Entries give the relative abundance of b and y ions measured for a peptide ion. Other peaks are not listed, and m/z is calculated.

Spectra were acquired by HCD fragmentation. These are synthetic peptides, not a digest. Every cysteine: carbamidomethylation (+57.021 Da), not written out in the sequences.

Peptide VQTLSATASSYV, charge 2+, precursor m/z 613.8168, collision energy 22
946.484  15 (b10)
772.420  40 (b8)
701.383  15 (b7)
627.298  30 (y6)
600.335  15 (b6)
526.251  27 (y5)
455.214  25 (y4)
442.266  13 (b4)
368.182  18 (y3)
329.182  17 (b3)
281.150  100 (y2)
228.134  47 (b2)
118.086  45 (y1)

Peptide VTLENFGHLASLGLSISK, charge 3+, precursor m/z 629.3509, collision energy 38
1182.684  20 (y12)
1125.663  13 (y11)
988.604  40 (y10)
893.989  10 (y17²⁺)
875.520  60 (y9)
843.465  29 (y16²⁺)
804.483  33 (y8)
786.923  23 (y15²⁺)
722.401  25 (y14²⁺)
717.451  16 (y7)
665.380  15 (y13²⁺)
604.366  43 (y6)
591.846  14 (y12²⁺)
563.335  17 (y11²⁺)
547.345  9 (y5)
434.261  52 (y4)
347.229  27 (y3)
234.145  100 (y2)
201.123  74 (b2)
147.113  44 (y1)

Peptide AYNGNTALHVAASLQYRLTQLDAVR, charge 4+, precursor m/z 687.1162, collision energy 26
1113.621  1 (y20²⁺)
1063.097  2 (y19²⁺)
1027.579  3 (y18²⁺)
971.037  11 (y17²⁺)
902.507  9 (y16²⁺)
892.140  5 (y24³⁺)
852.973  12 (y15²⁺)
837.786  100 (y23³⁺)
817.455  9 (y14²⁺)
802.442  1 (y7)
799.771  30 (y22³⁺)
781.936  2 (y13²⁺)
780.764  5 (y21³⁺)
756.384  1 (b15²⁺)
742.750  7 (y20³⁺)
738.420  1 (y12²⁺)
709.067  4 (y19³⁺)
701.394  1 (y6)
685.388  2 (y18³⁺)
681.878  3 (y11²⁺)
647.694  2 (y17³⁺)
617.849  1 (y10²⁺)
556.778  1 (b11²⁺)
536.317  1 (y9²⁺)
351.201  1 (y6²⁺)
349.151  3 (b3)
345.224  3 (y3)
287.171  1 (y5²⁺)
235.108  20 (b2)
175.119  2 (y1)

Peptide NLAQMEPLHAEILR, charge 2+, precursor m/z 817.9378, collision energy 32
1407.741  14 (y12)
1347.673  2 (b12)
1336.704  15 (y11)
1208.646  36 (y10)
1077.605  34 (y9)
1034.509  2 (b9)
948.562  100 (y8)
851.510  5 (y7)
760.916  2 (y13²⁺)
738.426  12 (y6)
704.374  17 (y12²⁺)
687.313  5 (b6)
668.856  2 (y11²⁺)
604.826  4 (y10²⁺)
601.367  13 (y5)
558.270  6 (b5)
530.330  6 (y4)
474.785  10 (y8²⁺)
427.230  10 (b4)
401.287  4 (y3)
299.171  22 (b3)
288.203  4 (y2)
228.134  41 (b2)
175.119  12 (y1)

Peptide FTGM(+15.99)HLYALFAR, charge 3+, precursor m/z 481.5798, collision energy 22
1050.508  1 (b9)
990.552  2 (y8)
937.424  4 (b8)
866.387  1 (b7)
853.493  4 (y7)
740.409  19 (y6)
703.323  3 (b6)
648.332  78 (y11²⁺)
597.808  100 (y10²⁺)
590.239  6 (b5)
577.346  18 (y5)
569.297  2 (y9²⁺)
525.758  2 (b9²⁺)
506.309  11 (y4)
495.780  10 (y8²⁺)
469.215  4 (b8²⁺)
433.697  4 (b7²⁺)
427.250  1 (y7²⁺)
393.224  14 (y3)
370.708  2 (y6²⁺)
352.165  5 (b6²⁺)
295.623  2 (b5²⁺)
289.176  1 (y5²⁺)
253.658  3 (y4²⁺)
249.123  17 (b2)
246.156  3 (y2)
197.116  1 (y3²⁺)
175.119  1 (y1)

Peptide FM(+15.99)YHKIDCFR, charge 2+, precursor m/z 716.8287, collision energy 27
1138.546  44 (y8)
975.483  81 (y7)
951.439  19 (b7)
838.424  86 (y6)
710.329  72 (y5)
597.245  18 (y4)
595.233  12 (b4)
569.777  72 (y8²⁺)
488.245  100 (y7²⁺)
482.218  68 (y3)
295.111  33 (b2)
175.119  19 (y1)

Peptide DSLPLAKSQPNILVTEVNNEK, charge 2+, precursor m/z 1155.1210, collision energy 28
1584.823  5 (y14)
1497.791  2 (y13)
1476.842  4 (b14)
1377.774  4 (b13)
1369.732  31 (y12)
1272.679  2 (y11)
1264.690  7 (b12)
1158.636  3 (y10)
1151.605  3 (b11)
1097.608  27 (y20²⁺)
1082.068  7 (b20²⁺)
1054.092  9 (y19²⁺)
1045.552  18 (y9)
1017.547  2 (b19²⁺)
997.549  100 (y18²⁺)
940.510  39 (b9)
932.468  19 (y8)
892.481  19 (y16²⁺)
856.963  14 (y15²⁺)
853.970  2 (b16²⁺)
833.400  37 (y7)
812.451  15 (b8)
738.925  2 (b14²⁺)
732.352  11 (y6)
725.419  5 (b7)
689.390  3 (b13²⁺)
632.848  2 (b12²⁺)
603.310  16 (y5)
597.324  22 (b6)
526.287  8 (b5)
504.241  22 (y4)
413.203  8 (b4)
390.198  9 (y3)
316.150  4 (b3)
276.155  4 (y2)
203.066  2 (b2)
147.113  2 (y1)

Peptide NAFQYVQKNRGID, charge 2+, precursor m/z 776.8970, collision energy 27
1367.707  15 (y11)
1220.638  42 (y10)
1092.580  80 (y9)
929.516  59 (y8)
851.405  6 (b7)
830.448  60 (y7)
723.346  20 (b6)
719.875  42 (y12²⁺)
710.378  61 (b12²⁺)
702.389  37 (y6)
684.357  100 (y11²⁺)
653.836  11 (b11²⁺)
625.325  22 (b10²⁺)
624.278  28 (b5)
610.823  30 (y10²⁺)
574.294  34 (y5)
546.793  10 (y9²⁺)
461.214  27 (b4)
460.251  11 (y4)
333.156  58 (b3)
186.087  40 (b2)

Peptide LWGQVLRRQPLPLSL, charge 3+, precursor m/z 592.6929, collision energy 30
831.994  48 (y14²⁺)
822.988  27 (b14²⁺)
779.472  36 (b13²⁺)
767.466  1 (y7)
738.954  100 (y13²⁺)
722.930  5 (b12²⁺)
710.443  3 (y12²⁺)
674.404  20 (b11²⁺)
646.414  1 (y11²⁺)
639.408  1 (y6)
617.862  3 (b10²⁺)
596.880  1 (y10²⁺)
569.336  1 (b9²⁺)
505.306  1 (b8²⁺)
429.271  3 (y4)
357.192  1 (b3)
300.171  9 (b2)
219.134  24 (y2)
132.102  18 (y1)

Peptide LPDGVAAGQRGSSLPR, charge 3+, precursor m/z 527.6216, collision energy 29
734.387  54 (y15²⁺)
685.860  100 (y14²⁺)
655.347  1 (b14²⁺)
628.347  57 (y13²⁺)
616.341  2 (y6)
599.836  6 (y12²⁺)
598.805  1 (b13²⁺)
555.289  1 (b12²⁺)
550.302  50 (y11²⁺)
514.783  13 (y10²⁺)
483.262  1 (b10²⁺)
482.261  2 (b5)
479.265  7 (y9²⁺)
450.754  1 (y8²⁺)
383.193  1 (b4)
326.171  3 (b3)
280.164  1 (y5²⁺)
272.172  2 (y2)
211.144  6 (b2)
175.119  3 (y1)

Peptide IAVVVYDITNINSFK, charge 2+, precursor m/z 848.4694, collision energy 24
1412.742  18 (y12)
1313.674  63 (y11)
1214.605  100 (y10)
1051.542  61 (y9)
936.515  27 (y8)
873.508  12 (b8)
823.431  39 (y7)
722.383  21 (y6)
645.397  10 (b6)
608.340  6 (y5)
495.256  19 (y4)
482.334  39 (b5)
383.265  83 (b4)
381.213  11 (y3)
294.181  8 (y2)
284.197  76 (b3)
185.128  54 (b2)
147.113  14 (y1)